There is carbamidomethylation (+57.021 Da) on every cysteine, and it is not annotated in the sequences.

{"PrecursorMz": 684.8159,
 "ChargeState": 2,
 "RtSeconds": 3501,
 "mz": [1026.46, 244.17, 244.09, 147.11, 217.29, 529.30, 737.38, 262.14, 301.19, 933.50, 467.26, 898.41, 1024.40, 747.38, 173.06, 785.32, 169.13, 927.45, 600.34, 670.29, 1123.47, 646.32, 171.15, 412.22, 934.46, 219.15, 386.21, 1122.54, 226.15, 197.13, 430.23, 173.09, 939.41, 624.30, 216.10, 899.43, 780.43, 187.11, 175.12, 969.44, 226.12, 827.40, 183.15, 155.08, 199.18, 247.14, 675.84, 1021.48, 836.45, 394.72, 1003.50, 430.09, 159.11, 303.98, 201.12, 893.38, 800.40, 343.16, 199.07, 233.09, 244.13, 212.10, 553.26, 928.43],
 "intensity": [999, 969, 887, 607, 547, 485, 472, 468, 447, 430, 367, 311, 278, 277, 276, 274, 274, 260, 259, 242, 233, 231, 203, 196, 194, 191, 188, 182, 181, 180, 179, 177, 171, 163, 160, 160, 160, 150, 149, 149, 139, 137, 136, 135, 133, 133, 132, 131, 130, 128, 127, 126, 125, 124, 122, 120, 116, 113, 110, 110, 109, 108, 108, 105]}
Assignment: DGAVGALDCTFSR, near certain, 99%
Formula: C56H89N17O21S | Theoretical neutral mass: 1367.6140 Da | Precursor error: +2.4 ppm | Explained intensity: 23% | From protein: Protein transport protein sec16 (SEC16A, F1N6K7) | Location: 982-994 | Species: Bos taurus | Measured neutral mass: 1367.617 Da | Order taken from the database: D1-G2, C9-S12
Peak identities: {"y1": 175.12, "y5": 670.29, "y6": 785.32, "y7": 898.41, "y8": 969.44, "y9": 1026.46, "b2": 173.06, "b3": 244.09, "b4": 343.16, "a3": 216.10}

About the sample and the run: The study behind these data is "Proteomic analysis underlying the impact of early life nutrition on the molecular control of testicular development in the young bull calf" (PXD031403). The material is from Bos taurus. Recorded for this sample: material: testes parenchyma. Digestion protease: trypsin. Note that the data were acquired on Q Exactive with HCD fragmentation.